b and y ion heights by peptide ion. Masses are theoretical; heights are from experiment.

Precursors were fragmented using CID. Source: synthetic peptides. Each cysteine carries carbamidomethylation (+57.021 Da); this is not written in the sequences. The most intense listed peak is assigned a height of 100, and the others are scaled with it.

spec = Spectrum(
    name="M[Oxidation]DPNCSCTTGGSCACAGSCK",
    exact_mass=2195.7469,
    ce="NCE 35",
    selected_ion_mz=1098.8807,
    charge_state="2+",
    masses=[451.20, 474.17, 522.23, 557.71, 608.23, 634.20, 658.76, 682.26, 721.23, 738.77, 753.30, 862.30, 881.26, 913.33, 919.32, 967.85, 982.31, 1000.36, 1057.39, 1114.41, 1140.38, 1197.40, 1215.46, 1316.50, 1476.53, 1515.50, 1563.57, 1675.53, 1723.60, 1746.56, 1837.64, 1890.62],
    heights=[11, 1, 14, 1, 2, 3, 4, 22, 4, 3, 7, 2, 6, 21, 4, 100, 9, 22, 39, 50, 3, 5, 30, 12, 12, 12, 21, 5, 12, 8, 1, 3],
    ann=["y4", "b4", "y5", "y11²⁺", "y12²⁺", "b5", "y13²⁺", "y6", "b6", "y14²⁺", "y7", "y16²⁺", "b7", "y8", "y17²⁺", "y18²⁺", "b8", "y9", "y10", "y11", "b10", "b11", "y12", "y13", "y14", "b14", "y15", "b15", "y16", "b16", "y17", "b18"]
)

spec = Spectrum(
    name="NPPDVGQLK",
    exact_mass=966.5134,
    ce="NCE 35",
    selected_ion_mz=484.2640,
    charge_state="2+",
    masses=[147.11, 212.10, 223.14, 260.20, 309.16, 330.19, 378.72, 388.26, 424.18, 427.24, 445.28, 523.25, 544.35, 580.27, 659.37, 708.33, 756.43, 821.42, 853.48],
    heights=[1, 12, 1, 2, 2, 1, 62, 1, 3, 100, 15, 2, 8, 1, 6, 1, 75, 2, 1],
    ann=["y1", "b2", "y4²⁺", "y2", "b3", "y6²⁺", "y7²⁺", "y3", "b4", "y8²⁺", "y4", "b5", "y5", "b6", "y6", "b7", "y7", "b8", "y8"]
)

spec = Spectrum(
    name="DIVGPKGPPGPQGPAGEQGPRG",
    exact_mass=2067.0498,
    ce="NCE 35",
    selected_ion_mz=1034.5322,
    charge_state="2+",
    masses=[328.19, 329.19, 385.21, 386.21, 482.26, 508.28, 514.27, 527.26, 572.31, 575.78, 604.29, 610.36, 643.32, 649.35, 652.82, 667.38, 700.34, 701.35, 713.38, 729.86, 764.43, 771.37, 793.91, 842.43, 861.48, 868.43, 870.94, 918.50, 920.48, 925.45, 977.02, 997.02, 1053.51, 1143.62, 1150.56, 1200.64, 1207.58, 1297.69, 1304.63, 1368.73, 1401.69, 1425.75, 1458.71, 1554.79, 1586.80, 1682.85, 1683.86, 1739.87, 1740.88, 1836.92, 1839.95],
    heights=[1, 1, 2, 4, 1, 1, 12, 1, 1, 1, 2, 4, 2, 10, 4, 22, 7, 22, 1, 14, 3, 2, 7, 47, 3, 16, 74, 7, 45, 28, 100, 16, 2, 6, 23, 3, 18, 1, 33, 4, 97, 1, 95, 8, 3, 3, 4, 2, 4, 1, 1],
    ann=["b3", "y3", "b4", "y4", "b5", "b11²⁺", "y5", "y11²⁺", "b12²⁺", "y12²⁺", "y13²⁺", "b6", "y6", "b14²⁺", "y14²⁺", "b7", "y7", "y15²⁺", "b16²⁺", "y16²⁺", "b8", "y8", "y17²⁺", "y18²⁺", "b9", "y9", "y19²⁺", "b10", "y20²⁺", "y10", "y21²⁺", "b21²⁺", "y11", "b12", "y12", "b13", "y13", "b14", "y14", "b15", "y15", "b16", "y16", "b17", "y17", "b18", "y18", "b19", "y19", "b20", "y20"]
)